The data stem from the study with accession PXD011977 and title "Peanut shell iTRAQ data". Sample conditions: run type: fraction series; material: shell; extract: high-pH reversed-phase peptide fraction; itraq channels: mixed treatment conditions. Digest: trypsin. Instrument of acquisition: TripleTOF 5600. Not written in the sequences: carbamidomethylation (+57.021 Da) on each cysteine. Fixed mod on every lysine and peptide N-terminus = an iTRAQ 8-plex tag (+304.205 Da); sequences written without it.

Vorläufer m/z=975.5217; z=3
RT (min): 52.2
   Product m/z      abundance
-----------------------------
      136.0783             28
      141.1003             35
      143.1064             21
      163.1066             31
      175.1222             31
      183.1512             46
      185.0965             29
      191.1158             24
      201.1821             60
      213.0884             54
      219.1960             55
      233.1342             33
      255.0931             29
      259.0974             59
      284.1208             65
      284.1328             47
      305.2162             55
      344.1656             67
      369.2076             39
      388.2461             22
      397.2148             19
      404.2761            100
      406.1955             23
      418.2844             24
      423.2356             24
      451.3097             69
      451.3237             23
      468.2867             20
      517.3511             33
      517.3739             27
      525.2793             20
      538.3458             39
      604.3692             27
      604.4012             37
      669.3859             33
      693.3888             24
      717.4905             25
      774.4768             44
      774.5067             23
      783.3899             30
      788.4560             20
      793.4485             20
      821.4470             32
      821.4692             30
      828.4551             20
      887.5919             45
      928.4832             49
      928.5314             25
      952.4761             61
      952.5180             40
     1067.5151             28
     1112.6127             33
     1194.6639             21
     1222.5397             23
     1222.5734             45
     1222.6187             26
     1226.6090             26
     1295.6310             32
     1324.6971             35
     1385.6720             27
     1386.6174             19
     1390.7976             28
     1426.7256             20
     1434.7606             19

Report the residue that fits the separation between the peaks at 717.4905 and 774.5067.
The spacing of 57.0162 matches glycine (G), whose residue mass is 57.0215.

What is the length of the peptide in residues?
23 residues in total.

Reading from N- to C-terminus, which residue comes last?
The residue is lysine (K).

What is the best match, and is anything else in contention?
VISLGIGDTTEPIPDAITSAMSK (confidence 0.99)

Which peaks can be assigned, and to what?
cleaved tag at 305.2162, b1 at 404.2761, y1 at 451.3237, b2 at 517.3739, y2 at 538.3458, b3 at 604.4012, y3 at 669.3859, b4 at 717.4905, b5 at 774.5067, b6 at 887.5919, y8 at 1112.6127, y10 at 1324.6971, b11 at 1390.7976